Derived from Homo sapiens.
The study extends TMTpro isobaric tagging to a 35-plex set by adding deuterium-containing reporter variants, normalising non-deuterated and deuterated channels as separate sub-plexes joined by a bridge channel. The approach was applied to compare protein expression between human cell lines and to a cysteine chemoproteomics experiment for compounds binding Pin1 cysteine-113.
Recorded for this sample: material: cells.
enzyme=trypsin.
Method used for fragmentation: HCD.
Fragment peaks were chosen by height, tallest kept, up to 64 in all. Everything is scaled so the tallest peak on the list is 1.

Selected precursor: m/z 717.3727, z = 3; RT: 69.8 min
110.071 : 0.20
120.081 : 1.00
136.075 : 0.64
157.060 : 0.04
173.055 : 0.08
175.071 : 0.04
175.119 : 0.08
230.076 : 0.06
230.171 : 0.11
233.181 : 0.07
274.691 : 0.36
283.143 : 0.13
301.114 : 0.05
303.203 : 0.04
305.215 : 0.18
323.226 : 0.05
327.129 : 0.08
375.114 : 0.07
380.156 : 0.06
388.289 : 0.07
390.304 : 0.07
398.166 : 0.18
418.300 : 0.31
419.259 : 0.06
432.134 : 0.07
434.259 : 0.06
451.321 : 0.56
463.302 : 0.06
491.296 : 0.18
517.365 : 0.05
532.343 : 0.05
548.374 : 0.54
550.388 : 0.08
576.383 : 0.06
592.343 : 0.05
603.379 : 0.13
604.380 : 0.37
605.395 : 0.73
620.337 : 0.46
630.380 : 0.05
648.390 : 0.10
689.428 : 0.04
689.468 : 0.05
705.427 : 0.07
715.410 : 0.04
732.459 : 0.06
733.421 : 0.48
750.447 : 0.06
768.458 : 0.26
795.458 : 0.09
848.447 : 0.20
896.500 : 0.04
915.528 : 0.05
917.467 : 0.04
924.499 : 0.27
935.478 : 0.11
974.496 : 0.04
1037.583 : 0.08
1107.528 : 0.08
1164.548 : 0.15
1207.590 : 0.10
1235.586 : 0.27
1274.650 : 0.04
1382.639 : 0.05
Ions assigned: y1 +K[TMTpro] 451.321; y2 +P 548.374; y2^2+ 274.691; y3 +G 605.395; y3^2+ 303.203; y4 +Y 768.458; y5 +F 915.528; b1 +[TMTpro]-W 491.296; b2 +E 620.337; b3 +L 733.421; b4 +N[Deamidated] 848.447; b5 +S 935.478; b7 +GD 1107.528; b8 +G 1164.548; b9 +A 1235.586; y4-H2O 750.447; b3-H2O 715.410; b5-H2O 917.467; b6-H2O 974.496; a1 463.302; a2 592.343; a3 705.427; a9 1207.590; internal GD 173.055; internal GDG 230.076; internal GDGA 301.114; internal N[Deamidated]SGD 375.114; immonium F 120.081; immonium Y 136.075; cleaved tag 305.215
Best candidate: [TMTpro]-WELN[Deamidated]SGDGAFYGPK[TMTpro] (prob. 99%)
Modified residues: a TMTpro tag on the N-terminus, deamidation on N4 and a TMTpro tag on K14
Molecular formula: C87[13C]14H146N18[15N]4O29
Precursor mass error: -0.7 ppm
Matched intensity: 68%
Bond coverage: 12 of 13
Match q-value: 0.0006
Protein match: Threonine--tRNA ligase 1, cytoplasmic (TARS1, P26639)
Residues: 530-543
Organism: Homo sapiens
Measured neutral mass: 2149.096 Da
Residues whose order the peaks leave open: G6-D7